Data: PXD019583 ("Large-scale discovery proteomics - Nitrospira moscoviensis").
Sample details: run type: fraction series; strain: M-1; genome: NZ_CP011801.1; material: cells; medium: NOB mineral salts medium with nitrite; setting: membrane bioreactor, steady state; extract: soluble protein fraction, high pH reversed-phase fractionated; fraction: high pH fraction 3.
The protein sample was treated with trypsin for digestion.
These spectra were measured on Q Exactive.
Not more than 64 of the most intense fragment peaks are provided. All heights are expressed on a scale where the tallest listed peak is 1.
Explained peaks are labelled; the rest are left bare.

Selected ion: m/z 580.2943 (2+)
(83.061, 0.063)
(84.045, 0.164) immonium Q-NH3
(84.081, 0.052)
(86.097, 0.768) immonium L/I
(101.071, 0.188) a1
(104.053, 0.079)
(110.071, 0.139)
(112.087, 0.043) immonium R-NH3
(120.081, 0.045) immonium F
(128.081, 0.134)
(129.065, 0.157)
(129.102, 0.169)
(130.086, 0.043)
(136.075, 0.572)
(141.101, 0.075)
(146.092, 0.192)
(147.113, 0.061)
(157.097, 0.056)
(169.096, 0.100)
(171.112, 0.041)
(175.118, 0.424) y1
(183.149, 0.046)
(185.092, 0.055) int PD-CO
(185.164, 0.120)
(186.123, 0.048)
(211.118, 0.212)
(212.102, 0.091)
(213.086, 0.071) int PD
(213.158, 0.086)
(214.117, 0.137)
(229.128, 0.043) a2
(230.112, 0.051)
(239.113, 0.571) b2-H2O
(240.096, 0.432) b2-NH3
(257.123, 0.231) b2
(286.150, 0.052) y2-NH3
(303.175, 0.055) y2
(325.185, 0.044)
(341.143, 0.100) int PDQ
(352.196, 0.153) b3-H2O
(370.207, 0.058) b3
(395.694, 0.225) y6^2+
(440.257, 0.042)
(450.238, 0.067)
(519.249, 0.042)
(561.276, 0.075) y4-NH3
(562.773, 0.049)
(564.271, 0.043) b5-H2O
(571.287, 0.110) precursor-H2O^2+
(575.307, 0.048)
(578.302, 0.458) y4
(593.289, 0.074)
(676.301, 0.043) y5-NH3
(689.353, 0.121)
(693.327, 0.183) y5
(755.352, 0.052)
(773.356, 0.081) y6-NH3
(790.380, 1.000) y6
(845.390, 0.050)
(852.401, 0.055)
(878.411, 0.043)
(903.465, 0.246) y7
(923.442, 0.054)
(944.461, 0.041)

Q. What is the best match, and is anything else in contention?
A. QQLPDQFQR
Confidence: 0.99